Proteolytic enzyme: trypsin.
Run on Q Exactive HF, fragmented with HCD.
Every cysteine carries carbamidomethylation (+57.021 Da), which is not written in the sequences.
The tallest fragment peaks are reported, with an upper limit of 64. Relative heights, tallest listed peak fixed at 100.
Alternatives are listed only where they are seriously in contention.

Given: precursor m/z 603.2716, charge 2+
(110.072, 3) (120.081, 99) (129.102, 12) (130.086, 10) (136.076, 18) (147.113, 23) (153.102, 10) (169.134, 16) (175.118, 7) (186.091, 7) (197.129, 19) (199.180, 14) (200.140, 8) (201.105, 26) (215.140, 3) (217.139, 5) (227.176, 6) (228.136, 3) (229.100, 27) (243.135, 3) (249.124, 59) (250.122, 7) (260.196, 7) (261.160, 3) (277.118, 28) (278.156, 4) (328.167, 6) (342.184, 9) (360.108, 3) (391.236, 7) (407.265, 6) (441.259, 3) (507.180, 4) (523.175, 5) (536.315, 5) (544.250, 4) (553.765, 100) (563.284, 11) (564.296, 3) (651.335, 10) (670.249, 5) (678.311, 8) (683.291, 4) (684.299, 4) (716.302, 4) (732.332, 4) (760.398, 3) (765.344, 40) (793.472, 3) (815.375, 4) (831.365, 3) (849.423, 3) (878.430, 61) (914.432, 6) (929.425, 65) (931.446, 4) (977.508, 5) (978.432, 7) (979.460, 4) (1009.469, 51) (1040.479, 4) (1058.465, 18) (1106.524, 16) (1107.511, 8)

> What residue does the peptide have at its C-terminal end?
Lysine, K.

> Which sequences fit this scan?
FEYDDEFLK (99%)

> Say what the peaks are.
y1: 147.113
y2: 260.196
y3: 407.265
y5: 651.335
y7: 929.425
y8: 1058.465
b2: 277.118
y1-H2O: 129.102
y1-NH3: 130.086
a2: 249.124
immonium F: 120.081
immonium Y: 136.076
Looks chimeric with: VPMLSDGDLMK [z=2] - b2 197.129, b3 328.167, y3 391.236, y5 563.284, y6 678.311, y7 765.344, y8 878.430, y9 1009.469, y10 1106.524